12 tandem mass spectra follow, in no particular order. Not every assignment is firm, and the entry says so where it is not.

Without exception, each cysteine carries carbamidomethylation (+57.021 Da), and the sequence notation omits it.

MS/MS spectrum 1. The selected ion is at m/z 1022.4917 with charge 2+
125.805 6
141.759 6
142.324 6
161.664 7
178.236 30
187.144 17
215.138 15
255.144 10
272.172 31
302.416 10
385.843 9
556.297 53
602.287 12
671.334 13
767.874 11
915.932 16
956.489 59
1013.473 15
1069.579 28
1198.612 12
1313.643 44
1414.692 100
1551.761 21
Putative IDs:
#1 TLYDHTDEITALDFHPR [99%]
Modifications: none
Bond coverage: 10 of 16
Annotated peaks: 272.17 (y2); 556.30 (y4); 671.33 (y5); 956.49 (y8); 1069.58 (y9); 1198.61 (y10); 1313.64 (y11); 1414.69 (y12); 1551.76 (y13); 215.14 (b2); 255.14 (y2-NH3); 767.87 (y13-NH3 2+); 187.14 (a2); 1013.47 (precursor-H2O 2+)

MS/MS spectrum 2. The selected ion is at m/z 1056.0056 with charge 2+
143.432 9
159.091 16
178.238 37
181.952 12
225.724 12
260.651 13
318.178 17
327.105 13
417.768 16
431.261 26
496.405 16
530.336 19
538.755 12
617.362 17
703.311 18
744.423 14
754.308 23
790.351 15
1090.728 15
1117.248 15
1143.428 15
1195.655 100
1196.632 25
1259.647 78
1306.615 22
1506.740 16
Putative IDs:
#1 WTTSESLSCEELASVLGNK [90%]
Modifications: only the fixed ones
Bond coverage: 6 of 18
Protein match: Nucleoporin NUP188 homolog (LOC113496510, A0A7E5VTB5)
Annotated peaks: 318.18 (y3); 431.26 (y4); 530.34 (y5); 617.36 (y6); 1306.62 (y12); 1506.74 (y14); 159.09 (immonium W)

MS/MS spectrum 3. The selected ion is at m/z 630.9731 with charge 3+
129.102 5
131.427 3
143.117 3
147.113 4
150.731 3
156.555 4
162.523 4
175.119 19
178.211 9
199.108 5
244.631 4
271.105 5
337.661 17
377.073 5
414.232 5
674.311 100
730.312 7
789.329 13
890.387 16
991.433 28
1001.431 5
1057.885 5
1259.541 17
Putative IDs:
#1 GSSGVGLTAAVTTDPETGDR [90%]
Modifications: none
Bond coverage: 5 of 19
Annotated peaks: 175.12 (y1); 674.31 (y6); 337.66 (y6 2+); 789.33 (y7); 890.39 (y8); 991.43 (y9); 271.11 (b4-H2O)

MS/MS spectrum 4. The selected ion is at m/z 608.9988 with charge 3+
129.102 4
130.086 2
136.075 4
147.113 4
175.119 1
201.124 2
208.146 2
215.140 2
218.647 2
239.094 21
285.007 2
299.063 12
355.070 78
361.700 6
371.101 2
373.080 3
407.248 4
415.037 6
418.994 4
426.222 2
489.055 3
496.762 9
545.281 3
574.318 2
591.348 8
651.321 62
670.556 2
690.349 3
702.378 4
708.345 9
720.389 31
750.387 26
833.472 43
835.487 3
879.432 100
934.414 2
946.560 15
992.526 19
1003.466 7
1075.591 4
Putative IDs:
#1 RLHEDVEIIEQSTKK [99%]
Modifications: none
Bond coverage: 8 of 14
Protein match: RNA helicase (LOC113502214, A0A7E5WGD4)
Annotated peaks: 147.11 (y1); 591.35 (y5); 720.39 (y6); 833.47 (y7); 946.56 (y8); 1075.59 (y9); 407.25 (b3); 651.32 (b5); 750.39 (b6); 879.43 (b7); 992.53 (b8); 496.76 (b8 2+); 129.10 (y1-H2O); 130.09 (y1-NH3); 574.32 (y5-NH3); 702.38 (y6-H2O)

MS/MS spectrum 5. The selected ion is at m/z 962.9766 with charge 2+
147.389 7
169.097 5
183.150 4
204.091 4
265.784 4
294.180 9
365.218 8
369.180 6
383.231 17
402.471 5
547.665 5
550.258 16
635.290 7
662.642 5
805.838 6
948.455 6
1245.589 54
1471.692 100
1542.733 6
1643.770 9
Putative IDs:
#1 APITAPEPEAAIENSVCR [90%]
Modifications: only the fixed ones
Bond coverage: 7 of 17
Protein match: Uncharacterized protein LOC113492901 isoform X1 (LOC113492901, A0A7E5VDS4)
Annotated peaks: 635.29 (y5); 948.46 (y8); 1245.59 (y11); 1471.69 (y13); 1542.73 (y14); 1643.77 (y15); 169.10 (b2); 383.23 (b4); 365.22 (b4-H2O); 369.18 (internal-PEAA)

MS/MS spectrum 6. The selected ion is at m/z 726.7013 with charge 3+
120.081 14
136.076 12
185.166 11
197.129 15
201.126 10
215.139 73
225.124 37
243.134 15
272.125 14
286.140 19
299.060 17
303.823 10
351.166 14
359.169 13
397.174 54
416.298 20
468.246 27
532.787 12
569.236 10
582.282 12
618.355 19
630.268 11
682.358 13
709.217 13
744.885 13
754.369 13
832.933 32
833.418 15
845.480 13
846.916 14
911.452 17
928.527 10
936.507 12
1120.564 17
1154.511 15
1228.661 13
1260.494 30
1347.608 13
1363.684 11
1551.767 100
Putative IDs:
#1 ELGDVLGMATAQM[+15.9949]NISDLRK [90%]
Modifications: oxidation on M13
Bond coverage: 8 of 19
Protein match: G-protein-signaling modulator 2 (LOC113504072, A0A7E5WP89)
Annotated peaks: 416.30 (y3); 618.36 (y5); 845.48 (y7); 1120.56 (y9); 1363.68 (y12); 682.36 (y12 2+); 1551.77 (y14); 832.93 (y15 2+); 243.13 (b2); 928.53 (y8-CH4SO); 1228.66 (y11-CH4SO); 225.12 (b2-H2O); 397.17 (b4-H2O); 215.14 (a2); 201.13 (internal-IS); 272.13 (internal-GDV); 286.14 (internal-LGD)

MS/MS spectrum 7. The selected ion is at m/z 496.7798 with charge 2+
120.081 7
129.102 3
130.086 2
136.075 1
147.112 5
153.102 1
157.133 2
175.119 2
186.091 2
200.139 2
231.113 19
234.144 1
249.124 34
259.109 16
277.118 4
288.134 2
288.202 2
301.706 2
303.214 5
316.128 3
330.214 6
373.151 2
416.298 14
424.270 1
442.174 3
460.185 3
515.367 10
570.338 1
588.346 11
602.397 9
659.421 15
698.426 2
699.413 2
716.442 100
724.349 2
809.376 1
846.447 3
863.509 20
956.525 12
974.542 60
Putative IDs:
#1 EFGGSVLRK [99%]
Modifications: none
Bond coverage: 8 of 8
Annotated peaks: 147.11 (y1); 303.21 (y2); 416.30 (y3); 515.37 (y4); 602.40 (y5); 301.71 (y5 2+); 659.42 (y6); 330.21 (y6 2+); 716.44 (y7); 863.51 (y8); 277.12 (b2); 846.45 (b8); 129.10 (y1-H2O); 130.09 (y1-NH3); 698.43 (y7-H2O); 699.41 (y7-NH3); 259.11 (b2-H2O); 316.13 (b3-H2O); 373.15 (b4-H2O); 460.19 (b5-H2O); 249.12 (a2); 120.08 (immonium F)

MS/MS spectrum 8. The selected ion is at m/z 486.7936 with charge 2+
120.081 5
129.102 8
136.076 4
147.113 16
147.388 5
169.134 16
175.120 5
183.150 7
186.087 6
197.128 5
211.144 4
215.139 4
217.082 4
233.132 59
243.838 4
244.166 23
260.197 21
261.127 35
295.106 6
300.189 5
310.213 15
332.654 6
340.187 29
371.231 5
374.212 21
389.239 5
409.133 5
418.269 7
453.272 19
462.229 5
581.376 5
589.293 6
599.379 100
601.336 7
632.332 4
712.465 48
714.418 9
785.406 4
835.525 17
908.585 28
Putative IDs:
#1 M[+15.9949]LLPLELK [99%]
Modifications: oxidation on M1
Bond coverage: 5 of 7
Annotated peaks: 147.11 (y1); 260.20 (y2); 389.24 (y3); 599.38 (y5); 300.19 (y5 2+); 712.47 (y6); 261.13 (b2); 374.21 (b3); 129.10 (y1-H2O); 371.23 (y3-H2O); 197.13 (b2-CH4SO); 310.21 (b3-CH4SO); 233.13 (a2); 183.15 (internal-LP-CO); 211.14 (internal-LP); 340.19 (internal-PLE); 453.27 (internal-LPLE)

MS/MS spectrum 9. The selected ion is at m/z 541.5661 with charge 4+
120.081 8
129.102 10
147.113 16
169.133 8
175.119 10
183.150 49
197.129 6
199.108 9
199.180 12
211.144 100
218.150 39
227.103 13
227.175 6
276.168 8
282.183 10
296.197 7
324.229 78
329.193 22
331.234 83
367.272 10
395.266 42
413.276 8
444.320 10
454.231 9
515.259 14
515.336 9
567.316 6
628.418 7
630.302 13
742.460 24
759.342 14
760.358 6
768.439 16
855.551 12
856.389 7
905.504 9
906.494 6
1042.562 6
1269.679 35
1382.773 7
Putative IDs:
#1 VPVSTLLALGAVHHHLIETR [90%]
Modifications: none
Bond coverage: 9 of 19
Annotated peaks: 175.12 (y1); 276.17 (y2); 768.44 (y6); 905.50 (y7); 1042.56 (y8); 1269.68 (y11); 1382.77 (y12); 197.13 (b2); 296.20 (b3); 169.13 (a2)

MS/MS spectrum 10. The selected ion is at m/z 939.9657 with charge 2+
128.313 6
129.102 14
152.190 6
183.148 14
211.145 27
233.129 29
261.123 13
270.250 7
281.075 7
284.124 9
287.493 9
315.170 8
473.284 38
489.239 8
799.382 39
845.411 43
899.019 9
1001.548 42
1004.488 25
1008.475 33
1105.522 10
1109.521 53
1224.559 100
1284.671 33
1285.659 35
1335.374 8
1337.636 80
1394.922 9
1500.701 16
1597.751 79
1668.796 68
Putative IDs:
#1 LPAPYLDTYGEADQGLR [99%]
Modifications: none
Bond coverage: 9 of 16
Protein match: E3 ubiquitin-protein ligase (LOC113500132, A0A7E5W7Z3)
Annotated peaks: 473.28 (y4); 845.41 (y8); 1008.48 (y9); 1109.52 (y10); 1224.56 (y11); 1337.64 (y12); 1500.70 (y13); 1597.75 (y14); 799.38 (y14 2+); 1668.80 (y15); 211.15 (b2); 183.15 (a2); 233.13 (internal-PY-CO); 261.12 (internal-PY); 489.24 (internal-PYLD)

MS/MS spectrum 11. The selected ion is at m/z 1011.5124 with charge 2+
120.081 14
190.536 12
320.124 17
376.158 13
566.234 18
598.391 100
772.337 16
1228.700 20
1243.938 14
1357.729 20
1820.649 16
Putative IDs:
#1 GDFVM[+15.9949]VETSQSNIPALVAK [90%]
Modifications: oxidation on M5
Bond coverage: 5 of 18
Annotated peaks: 598.39 (y6); 1228.70 (y12); 1357.73 (y13); 320.12 (b3); 566.23 (b5); 120.08 (immonium F)

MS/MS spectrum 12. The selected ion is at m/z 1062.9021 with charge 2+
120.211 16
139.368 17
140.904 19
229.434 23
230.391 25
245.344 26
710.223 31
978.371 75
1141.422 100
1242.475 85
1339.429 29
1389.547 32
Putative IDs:
#1 ASDSCSQFTYGGCEGNDNR [60%]
Annotated peaks: 978.37 (y9); 1141.42 (y10); 1242.48 (y11); 1389.55 (y12)

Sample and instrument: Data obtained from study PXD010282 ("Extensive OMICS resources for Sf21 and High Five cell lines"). The study's record names Spodoptera frugiperda and Trichoplusia ni. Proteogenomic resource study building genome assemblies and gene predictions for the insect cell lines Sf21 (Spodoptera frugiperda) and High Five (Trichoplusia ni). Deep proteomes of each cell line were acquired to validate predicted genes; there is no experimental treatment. Enzyme used for proteolysis: trypsin. The peak lists were processed by MaxQuant, which moves fragments of known charge to their 1+ m/z.